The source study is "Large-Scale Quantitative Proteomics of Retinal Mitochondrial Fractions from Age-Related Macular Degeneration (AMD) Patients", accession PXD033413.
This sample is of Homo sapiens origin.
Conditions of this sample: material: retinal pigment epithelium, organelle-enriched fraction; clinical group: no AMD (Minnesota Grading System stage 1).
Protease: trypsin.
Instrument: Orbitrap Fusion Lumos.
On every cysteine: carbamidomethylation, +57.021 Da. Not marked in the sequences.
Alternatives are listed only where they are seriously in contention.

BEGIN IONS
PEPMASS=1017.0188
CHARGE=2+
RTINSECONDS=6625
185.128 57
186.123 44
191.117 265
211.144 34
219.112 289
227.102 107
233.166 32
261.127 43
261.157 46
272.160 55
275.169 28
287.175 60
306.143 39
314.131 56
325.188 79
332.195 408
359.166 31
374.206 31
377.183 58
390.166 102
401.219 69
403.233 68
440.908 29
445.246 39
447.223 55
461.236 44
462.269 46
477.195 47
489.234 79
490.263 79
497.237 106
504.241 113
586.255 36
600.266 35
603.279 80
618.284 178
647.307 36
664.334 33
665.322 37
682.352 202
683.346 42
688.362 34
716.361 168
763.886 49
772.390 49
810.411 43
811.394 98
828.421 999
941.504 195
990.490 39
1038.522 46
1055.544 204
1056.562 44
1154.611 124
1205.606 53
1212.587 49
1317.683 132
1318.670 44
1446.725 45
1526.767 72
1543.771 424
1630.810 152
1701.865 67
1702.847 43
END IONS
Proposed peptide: AFLASPEYVNLPINGN[+0.9840]GKQ
How sure: 70%
Lower-ranked matches: none in contention
Fragment matches:
- 185.128: LA internal
- 186.123: GK internal
- 191.117: a2
- 211.144: LP internal
- 219.112: b2
- 227.102: PE internal
- 233.166: FL-CO internal
- 261.157: FL internal
- 272.160: LAS internal
- 275.169: y2
- 325.188: NLP internal
- 332.195: b3
- 377.183: YVN internal
- 390.166: PEY internal
- 403.233: b4
- 447.223: y4
- 462.269: a5
- 477.195: SPEY internal
- 489.234: PEYV internal
- 490.263: b5
- 497.237: PINGN[+0.9840] internal
- 504.241: y5
- 603.279: PEYVN internal
- 618.284: y6
- 688.362: a7
- 716.361: b7
- 763.886: y14-NH3++
- 772.390: y14++
- 811.394: y8-NH3
- 828.421: y8
- 941.504: y9
- 1038.522: y10-NH3
- 1055.544: y10
- 1154.611: y11
- 1205.606: b11
- 1317.683: y12
- 1446.725: y13
- 1526.767: y14-NH3
- 1543.771: y14
- 1630.810: y15
- 1701.865: b16